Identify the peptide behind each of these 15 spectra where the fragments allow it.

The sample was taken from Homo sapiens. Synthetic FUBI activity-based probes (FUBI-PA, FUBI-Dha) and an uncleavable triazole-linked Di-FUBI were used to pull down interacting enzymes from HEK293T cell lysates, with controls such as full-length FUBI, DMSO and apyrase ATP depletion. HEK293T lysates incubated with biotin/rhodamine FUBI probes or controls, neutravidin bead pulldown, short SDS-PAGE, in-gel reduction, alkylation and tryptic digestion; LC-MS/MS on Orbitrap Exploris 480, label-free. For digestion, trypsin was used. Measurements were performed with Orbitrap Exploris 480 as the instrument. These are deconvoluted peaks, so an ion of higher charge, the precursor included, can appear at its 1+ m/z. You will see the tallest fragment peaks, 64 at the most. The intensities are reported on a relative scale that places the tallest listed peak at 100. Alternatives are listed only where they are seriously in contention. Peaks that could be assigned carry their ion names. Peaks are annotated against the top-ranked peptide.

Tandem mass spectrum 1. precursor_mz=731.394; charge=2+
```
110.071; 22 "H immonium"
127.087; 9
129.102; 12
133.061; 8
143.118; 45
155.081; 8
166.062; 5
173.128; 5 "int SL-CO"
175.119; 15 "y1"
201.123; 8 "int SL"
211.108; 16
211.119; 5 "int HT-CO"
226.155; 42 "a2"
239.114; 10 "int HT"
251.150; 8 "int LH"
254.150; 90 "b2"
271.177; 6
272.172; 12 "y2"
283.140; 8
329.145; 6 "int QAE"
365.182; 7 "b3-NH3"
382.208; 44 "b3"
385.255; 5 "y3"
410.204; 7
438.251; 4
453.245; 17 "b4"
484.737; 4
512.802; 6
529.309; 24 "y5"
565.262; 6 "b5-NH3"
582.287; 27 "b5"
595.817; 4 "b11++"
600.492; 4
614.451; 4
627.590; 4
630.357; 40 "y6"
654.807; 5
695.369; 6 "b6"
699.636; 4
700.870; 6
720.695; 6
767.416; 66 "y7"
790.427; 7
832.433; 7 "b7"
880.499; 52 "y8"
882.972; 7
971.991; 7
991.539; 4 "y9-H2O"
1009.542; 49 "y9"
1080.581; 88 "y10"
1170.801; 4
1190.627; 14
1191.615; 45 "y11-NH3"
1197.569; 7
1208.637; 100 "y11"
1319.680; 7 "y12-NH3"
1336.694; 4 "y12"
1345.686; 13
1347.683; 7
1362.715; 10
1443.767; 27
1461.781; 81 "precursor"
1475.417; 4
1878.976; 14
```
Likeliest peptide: (+26)-VQQAELHTGSLPR, 55%
Precursor neutral mass: 1460.773 Da

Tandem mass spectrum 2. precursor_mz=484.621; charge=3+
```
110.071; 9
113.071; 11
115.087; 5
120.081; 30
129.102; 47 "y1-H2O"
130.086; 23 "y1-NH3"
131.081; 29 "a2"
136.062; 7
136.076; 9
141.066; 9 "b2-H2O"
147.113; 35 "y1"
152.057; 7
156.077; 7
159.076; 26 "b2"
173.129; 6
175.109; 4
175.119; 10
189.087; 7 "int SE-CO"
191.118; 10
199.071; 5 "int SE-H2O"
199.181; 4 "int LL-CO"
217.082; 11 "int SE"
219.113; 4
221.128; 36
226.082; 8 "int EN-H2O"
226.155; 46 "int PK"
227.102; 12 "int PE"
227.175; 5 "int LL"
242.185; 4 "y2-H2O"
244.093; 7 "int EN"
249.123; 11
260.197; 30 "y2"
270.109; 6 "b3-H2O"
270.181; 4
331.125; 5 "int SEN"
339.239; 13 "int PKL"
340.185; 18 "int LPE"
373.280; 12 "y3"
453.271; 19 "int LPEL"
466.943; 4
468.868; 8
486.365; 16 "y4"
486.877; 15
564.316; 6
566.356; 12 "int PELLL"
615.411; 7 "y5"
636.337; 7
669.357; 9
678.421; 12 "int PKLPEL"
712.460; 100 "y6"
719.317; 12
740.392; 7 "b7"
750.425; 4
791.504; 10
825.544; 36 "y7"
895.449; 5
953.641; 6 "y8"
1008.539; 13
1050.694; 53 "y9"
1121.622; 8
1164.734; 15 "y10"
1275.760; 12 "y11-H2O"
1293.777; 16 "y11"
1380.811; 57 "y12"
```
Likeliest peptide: ASENPKLPELLLK, 99%
Chemical formula: C66H114N16O20 | Explained intensity: 73% | From protein: Acetyl-CoA carboxylase 1 (ACACA, Q13085) | Residues: 212-224 | Precursor neutral mass: 1450.841 Da | Residues the ladder does not order: none

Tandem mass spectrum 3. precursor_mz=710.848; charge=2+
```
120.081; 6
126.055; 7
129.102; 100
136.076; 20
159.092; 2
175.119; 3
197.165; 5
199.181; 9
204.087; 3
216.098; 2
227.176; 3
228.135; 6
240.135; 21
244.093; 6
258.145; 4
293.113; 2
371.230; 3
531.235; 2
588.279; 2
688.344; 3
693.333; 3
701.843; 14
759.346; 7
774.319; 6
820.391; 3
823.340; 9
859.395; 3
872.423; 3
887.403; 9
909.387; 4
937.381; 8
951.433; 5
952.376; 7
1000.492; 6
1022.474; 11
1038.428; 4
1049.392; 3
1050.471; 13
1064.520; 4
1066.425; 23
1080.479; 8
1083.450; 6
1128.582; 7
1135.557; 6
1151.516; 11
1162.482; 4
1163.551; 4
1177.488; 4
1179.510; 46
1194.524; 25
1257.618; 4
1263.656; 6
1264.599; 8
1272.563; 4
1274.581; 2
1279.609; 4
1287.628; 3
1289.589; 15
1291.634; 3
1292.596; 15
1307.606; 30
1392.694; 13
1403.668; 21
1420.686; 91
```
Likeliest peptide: none found
Precursor neutral mass: 1419.681 Da

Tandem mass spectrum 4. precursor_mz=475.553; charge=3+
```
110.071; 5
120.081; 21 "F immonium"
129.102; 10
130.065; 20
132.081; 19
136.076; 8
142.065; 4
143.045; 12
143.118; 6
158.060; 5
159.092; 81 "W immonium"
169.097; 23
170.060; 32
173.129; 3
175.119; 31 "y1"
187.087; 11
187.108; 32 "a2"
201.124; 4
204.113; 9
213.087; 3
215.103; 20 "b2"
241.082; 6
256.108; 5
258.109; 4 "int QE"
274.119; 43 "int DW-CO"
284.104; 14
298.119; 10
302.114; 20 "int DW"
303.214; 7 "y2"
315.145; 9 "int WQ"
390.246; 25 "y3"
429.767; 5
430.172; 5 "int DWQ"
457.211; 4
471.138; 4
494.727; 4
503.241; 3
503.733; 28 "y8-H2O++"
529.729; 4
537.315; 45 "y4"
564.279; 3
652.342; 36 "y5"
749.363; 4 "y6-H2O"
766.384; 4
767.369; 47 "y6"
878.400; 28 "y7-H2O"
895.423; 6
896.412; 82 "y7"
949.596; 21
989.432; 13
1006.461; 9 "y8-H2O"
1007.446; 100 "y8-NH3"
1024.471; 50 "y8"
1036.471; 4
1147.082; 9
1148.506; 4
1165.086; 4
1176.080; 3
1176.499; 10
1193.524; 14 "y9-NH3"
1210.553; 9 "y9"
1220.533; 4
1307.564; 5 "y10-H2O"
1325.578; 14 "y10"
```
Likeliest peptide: VDWQEN(deam)DFSKR, 95%
Chemical formula: C62H89N17O22 | Explained intensity: 71% | From protein: Acetyl-CoA carboxylase 1 (ACACA, Q13085) | Residues: 267-277 | Precursor neutral mass: 1423.637 Da | Residues the ladder does not order: none

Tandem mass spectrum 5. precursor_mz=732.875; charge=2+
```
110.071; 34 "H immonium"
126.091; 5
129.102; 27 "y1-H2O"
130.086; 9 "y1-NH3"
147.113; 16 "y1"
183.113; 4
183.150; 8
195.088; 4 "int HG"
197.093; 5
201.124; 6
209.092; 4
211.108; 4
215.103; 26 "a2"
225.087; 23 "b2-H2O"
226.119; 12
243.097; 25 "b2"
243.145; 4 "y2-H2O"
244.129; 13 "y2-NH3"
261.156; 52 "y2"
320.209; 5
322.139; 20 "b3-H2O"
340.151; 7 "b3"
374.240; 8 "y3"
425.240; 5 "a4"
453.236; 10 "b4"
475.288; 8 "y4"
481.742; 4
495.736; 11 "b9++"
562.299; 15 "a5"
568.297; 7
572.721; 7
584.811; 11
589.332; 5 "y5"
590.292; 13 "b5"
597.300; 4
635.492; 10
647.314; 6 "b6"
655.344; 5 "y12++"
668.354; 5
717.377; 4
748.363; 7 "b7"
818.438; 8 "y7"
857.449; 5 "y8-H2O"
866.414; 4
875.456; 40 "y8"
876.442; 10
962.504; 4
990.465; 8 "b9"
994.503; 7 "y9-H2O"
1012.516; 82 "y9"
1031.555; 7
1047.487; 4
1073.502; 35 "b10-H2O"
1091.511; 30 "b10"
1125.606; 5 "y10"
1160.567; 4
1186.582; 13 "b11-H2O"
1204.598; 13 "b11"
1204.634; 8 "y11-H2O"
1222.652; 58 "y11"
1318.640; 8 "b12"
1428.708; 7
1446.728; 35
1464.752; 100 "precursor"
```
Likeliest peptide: (+26)-ESPLHGTQNTINK, 85%
Explained intensity: 81% | From protein: Avidin (AVD, P02701) | Residues: 70-82 | Precursor neutral mass: 1463.735 Da | Residues the ladder does not order: none

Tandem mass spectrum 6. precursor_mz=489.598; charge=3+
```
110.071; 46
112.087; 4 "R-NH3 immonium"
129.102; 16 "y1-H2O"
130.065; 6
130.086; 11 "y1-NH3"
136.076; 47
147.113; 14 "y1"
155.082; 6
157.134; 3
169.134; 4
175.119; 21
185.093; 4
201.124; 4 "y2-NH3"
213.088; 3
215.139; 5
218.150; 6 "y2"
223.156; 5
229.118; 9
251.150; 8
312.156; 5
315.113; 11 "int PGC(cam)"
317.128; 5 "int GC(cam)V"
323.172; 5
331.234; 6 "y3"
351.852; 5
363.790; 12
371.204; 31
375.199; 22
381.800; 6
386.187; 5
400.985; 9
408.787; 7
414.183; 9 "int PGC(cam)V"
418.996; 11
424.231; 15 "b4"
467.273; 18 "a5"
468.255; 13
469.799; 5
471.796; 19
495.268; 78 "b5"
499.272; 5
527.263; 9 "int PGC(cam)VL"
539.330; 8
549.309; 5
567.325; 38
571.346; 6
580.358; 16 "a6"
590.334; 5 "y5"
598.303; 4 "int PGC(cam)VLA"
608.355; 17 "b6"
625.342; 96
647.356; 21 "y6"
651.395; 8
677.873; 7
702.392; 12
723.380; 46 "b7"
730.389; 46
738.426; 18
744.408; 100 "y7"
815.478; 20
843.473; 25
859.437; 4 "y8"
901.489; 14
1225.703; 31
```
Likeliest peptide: (ac)-RPGAALDPGC(cam)VLAK, 80%
Precursor neutral mass: 1465.772 Da

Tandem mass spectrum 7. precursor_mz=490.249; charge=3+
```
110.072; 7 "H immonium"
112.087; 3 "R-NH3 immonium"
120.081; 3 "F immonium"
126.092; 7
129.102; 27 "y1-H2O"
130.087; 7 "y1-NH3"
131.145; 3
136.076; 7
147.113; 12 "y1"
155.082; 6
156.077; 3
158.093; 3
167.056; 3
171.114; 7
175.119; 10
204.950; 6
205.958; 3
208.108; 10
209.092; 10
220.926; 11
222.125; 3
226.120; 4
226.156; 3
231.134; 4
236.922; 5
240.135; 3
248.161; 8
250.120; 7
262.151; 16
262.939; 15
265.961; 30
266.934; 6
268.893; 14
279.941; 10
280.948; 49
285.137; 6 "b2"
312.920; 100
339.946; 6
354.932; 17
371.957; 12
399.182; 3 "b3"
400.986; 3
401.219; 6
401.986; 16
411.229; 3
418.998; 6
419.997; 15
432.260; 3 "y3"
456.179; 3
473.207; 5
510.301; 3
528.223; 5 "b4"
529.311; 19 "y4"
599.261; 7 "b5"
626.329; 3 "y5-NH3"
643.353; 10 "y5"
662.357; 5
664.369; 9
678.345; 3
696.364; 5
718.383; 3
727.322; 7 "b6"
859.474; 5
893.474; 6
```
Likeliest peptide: FHNEAQVNPERK, 99%
Chemical formula: C63H97N21O20 | Explained intensity: 20% | From protein: T-complex protein 1 subunit alpha (TCP1, P17987) | Residues: 470-481 | Precursor neutral mass: 1467.725 Da | Residues the ladder does not order: F1-H2, E10-R11

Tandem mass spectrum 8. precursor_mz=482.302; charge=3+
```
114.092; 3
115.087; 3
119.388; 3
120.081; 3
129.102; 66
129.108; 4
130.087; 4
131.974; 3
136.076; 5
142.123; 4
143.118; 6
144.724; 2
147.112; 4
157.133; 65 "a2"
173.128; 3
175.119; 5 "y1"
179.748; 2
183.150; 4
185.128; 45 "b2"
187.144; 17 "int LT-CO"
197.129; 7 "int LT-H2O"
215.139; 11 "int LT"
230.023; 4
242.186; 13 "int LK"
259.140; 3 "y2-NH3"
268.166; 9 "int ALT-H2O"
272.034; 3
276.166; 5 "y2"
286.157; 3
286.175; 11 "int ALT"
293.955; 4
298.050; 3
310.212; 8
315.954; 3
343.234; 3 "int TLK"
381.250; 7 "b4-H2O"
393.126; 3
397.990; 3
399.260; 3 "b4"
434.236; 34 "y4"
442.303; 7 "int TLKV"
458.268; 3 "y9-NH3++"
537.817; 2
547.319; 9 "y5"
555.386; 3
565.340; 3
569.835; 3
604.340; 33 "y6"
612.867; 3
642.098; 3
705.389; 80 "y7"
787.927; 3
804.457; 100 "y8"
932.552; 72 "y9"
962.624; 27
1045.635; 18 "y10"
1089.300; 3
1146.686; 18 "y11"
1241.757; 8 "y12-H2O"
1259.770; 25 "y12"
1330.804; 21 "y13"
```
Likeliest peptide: LALTLKVTGLGTTR picked at isotope +1, 99%
Chemical formula: C64H118N18O19 | Explained intensity: 76% | From protein: E3 ubiquitin-protein ligase HECTD1 (HECTD1, Q9ULT8) | Residues: 1817-1830 | Precursor neutral mass: 1443.884 Da (M+1 peak) | Residues the ladder does not order: G11-T12

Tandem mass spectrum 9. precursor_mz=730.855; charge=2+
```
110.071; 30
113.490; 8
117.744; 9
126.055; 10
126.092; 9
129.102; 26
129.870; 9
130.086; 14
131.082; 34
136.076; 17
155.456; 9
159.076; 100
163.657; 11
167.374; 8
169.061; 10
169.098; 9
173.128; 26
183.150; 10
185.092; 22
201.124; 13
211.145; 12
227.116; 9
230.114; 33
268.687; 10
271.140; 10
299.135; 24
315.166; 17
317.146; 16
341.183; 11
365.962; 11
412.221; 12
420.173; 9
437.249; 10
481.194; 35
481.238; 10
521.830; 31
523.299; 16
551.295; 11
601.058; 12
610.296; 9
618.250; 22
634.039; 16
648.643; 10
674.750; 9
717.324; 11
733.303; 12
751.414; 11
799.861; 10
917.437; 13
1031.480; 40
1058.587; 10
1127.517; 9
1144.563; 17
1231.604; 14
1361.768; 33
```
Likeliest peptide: unassigned
Precursor neutral mass: 1459.695 Da

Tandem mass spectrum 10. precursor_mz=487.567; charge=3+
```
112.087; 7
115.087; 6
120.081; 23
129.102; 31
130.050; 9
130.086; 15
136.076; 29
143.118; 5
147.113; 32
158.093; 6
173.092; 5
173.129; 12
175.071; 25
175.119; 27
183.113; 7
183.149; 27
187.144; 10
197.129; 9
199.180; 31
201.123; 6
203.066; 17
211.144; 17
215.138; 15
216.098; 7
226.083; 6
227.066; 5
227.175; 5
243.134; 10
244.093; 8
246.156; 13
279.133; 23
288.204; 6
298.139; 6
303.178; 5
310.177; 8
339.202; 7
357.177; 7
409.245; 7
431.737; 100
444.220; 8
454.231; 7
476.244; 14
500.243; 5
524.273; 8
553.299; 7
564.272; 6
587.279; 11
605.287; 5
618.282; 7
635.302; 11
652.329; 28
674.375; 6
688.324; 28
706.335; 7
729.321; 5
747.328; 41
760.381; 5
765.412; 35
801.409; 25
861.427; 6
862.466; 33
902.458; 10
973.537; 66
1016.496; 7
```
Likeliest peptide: not identified
Precursor neutral mass: 1459.679 Da

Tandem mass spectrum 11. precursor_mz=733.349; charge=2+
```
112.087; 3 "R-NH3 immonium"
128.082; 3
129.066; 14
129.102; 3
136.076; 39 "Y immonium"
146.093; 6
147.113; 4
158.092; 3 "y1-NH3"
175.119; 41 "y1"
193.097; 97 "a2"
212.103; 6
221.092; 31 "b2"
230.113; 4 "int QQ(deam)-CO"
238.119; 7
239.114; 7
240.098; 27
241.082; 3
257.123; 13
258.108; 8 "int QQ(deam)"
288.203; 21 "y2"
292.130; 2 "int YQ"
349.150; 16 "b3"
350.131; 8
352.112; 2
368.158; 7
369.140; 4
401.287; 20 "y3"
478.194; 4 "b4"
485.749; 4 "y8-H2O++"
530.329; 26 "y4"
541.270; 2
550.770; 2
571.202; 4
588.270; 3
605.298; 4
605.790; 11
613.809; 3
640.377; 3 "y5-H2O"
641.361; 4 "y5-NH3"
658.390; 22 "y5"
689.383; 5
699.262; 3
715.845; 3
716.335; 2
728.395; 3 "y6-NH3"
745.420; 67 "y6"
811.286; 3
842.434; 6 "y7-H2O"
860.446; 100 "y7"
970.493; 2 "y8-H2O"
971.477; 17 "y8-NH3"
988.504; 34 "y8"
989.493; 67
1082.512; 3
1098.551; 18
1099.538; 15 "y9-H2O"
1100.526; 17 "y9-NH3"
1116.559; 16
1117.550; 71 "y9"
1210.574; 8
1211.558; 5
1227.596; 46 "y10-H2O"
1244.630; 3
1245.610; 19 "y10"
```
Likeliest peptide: GYQQ(deam)QDSQELLR, 75%; else GYQ(deam)QQDSQELLR, 20%
From protein: Ubiquitin carboxyl-terminal hydrolase 16 (USP16, Q9Y5T5) | Residues: 294-305 | Precursor neutral mass: 1464.683 Da

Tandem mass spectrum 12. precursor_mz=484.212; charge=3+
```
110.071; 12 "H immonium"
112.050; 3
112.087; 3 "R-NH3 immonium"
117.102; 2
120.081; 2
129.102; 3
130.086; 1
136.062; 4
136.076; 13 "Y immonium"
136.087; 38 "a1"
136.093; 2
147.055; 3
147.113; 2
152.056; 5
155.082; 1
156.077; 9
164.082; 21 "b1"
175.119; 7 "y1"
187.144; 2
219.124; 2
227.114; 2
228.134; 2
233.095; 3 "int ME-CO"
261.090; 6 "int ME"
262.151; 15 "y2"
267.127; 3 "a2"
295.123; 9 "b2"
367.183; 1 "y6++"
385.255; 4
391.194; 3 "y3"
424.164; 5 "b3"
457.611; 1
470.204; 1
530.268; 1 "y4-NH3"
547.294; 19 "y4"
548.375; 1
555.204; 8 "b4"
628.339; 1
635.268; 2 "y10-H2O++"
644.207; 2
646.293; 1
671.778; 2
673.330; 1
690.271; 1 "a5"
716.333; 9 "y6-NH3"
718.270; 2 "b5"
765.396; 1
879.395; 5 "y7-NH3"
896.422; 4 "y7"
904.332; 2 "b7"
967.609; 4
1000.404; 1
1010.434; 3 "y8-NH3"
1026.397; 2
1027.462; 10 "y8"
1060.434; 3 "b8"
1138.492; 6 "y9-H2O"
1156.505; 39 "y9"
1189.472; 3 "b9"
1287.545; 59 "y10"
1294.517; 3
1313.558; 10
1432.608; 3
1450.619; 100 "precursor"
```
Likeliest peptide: (+26)-HMEMYADRESR, 80%
Precursor neutral mass: 1449.614 Da

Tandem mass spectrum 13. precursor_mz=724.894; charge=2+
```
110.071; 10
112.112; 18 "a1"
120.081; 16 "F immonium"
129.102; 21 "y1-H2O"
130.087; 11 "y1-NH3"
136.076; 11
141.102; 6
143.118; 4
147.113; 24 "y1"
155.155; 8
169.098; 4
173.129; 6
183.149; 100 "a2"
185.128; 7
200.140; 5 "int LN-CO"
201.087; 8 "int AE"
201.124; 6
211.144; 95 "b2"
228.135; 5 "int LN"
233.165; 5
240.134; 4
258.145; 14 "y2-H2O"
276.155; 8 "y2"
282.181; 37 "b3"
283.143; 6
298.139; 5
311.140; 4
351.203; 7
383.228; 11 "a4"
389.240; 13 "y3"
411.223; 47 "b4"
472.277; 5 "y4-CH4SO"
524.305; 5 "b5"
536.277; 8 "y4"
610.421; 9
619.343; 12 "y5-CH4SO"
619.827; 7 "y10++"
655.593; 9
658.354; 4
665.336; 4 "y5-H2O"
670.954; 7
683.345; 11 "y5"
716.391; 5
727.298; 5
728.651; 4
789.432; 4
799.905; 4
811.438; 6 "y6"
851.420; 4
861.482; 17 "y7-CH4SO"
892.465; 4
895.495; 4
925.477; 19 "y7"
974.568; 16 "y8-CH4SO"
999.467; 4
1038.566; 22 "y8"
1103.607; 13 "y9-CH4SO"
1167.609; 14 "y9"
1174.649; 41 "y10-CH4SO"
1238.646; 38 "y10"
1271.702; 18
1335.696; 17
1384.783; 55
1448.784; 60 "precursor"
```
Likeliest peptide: (+26)-LAAELNKFM(ox)LEK, 75%
Precursor neutral mass: 1447.773 Da

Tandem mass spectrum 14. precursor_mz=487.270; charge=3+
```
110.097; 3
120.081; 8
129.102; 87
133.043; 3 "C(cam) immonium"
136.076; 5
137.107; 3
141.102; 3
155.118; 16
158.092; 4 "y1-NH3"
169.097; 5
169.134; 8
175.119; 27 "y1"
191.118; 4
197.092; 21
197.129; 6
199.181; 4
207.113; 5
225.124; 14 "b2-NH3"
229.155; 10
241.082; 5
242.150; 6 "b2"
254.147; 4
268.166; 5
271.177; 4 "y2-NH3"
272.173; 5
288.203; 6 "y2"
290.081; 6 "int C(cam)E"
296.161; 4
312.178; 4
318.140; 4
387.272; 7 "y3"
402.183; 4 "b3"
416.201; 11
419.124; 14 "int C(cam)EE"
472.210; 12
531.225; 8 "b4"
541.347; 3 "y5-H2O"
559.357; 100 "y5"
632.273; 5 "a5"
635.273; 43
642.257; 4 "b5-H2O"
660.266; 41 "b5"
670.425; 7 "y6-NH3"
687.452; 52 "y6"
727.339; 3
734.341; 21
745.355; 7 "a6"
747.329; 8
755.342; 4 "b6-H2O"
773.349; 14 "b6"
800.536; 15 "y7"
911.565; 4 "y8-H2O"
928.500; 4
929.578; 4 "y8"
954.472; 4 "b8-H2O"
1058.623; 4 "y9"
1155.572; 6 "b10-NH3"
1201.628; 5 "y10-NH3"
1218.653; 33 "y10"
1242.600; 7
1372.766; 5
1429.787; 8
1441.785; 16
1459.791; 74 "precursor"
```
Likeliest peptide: (+26)-SKC(cam)EEIKATVIR, 90%
Explained intensity: 58% | Precursor neutral mass: 1458.788 Da | Residues the ladder does not order: S1-K2, A8-T9

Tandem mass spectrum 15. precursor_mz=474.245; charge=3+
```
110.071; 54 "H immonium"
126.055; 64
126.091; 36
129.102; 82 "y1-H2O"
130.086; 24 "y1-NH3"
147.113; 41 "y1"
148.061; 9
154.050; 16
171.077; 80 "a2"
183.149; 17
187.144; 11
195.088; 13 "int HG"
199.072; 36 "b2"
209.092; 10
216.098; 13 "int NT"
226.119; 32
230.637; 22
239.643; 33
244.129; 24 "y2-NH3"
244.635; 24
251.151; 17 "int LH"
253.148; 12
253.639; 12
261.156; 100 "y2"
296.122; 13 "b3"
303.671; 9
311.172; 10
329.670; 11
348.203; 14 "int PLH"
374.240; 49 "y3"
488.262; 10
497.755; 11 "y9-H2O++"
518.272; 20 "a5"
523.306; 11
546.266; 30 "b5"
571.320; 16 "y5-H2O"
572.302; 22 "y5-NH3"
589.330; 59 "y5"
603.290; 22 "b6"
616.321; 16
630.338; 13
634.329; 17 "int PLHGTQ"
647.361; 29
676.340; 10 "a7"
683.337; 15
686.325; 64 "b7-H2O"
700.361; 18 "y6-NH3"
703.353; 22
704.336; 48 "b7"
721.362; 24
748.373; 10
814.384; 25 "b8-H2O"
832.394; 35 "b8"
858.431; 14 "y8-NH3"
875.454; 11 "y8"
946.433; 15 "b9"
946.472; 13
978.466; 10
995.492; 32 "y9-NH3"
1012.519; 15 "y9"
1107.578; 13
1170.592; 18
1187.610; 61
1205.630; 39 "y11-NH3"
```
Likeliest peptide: E(-h2o)SPLHGTQNTINK, 50%; else ES(-h2o)PLHGTQNTINK, 30%
Precursor neutral mass: 1419.713 Da